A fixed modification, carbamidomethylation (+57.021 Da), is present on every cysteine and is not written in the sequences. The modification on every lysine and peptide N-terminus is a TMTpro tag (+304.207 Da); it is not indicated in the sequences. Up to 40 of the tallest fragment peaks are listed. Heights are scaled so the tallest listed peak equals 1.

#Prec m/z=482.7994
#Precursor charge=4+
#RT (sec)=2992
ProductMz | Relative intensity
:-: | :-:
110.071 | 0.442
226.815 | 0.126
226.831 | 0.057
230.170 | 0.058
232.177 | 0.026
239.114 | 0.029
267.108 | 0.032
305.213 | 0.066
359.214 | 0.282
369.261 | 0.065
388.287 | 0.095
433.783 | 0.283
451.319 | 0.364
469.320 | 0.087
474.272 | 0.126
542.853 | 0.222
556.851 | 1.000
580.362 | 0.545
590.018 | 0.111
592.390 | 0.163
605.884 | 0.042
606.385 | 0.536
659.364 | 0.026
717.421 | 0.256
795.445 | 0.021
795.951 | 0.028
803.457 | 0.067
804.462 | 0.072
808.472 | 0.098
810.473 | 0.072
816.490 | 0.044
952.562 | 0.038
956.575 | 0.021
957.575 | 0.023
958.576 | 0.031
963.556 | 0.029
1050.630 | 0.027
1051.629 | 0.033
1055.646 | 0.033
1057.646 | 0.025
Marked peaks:
451.319,y1
580.362,y2
717.421,y3
359.214,y3^2+
816.490,y4
963.556,y5
369.261,b1^2+
433.783,b2^2+
556.851,b4^2+
606.385,b5^2+
239.114,internal-HE-CO
267.108,internal-HE
110.071,imm. H
305.213,whole tag
Suggested sequence: KEVFVHEK
ID confidence: near certain
Could also be: none in contention
Modifications: only the fixed ones | Backbone bonds with an ion: 7 of 7 | Organism: Bdellovibrio bacteriovorus | Observed mass: 1927.168 Da

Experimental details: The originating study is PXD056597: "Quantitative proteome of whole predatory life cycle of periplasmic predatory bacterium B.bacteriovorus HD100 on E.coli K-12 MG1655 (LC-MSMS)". Species of origin: Bdellovibrio bacteriovorus HD100. Conditions of this sample: strain: HD100 and K-12 MG1655; material: cell pellet; genotype: wild type; medium: Ca/HEPES buffer. Cleavage enzyme: trypsin. Tandem mass spectra were obtained on Orbitrap Fusion Lumos.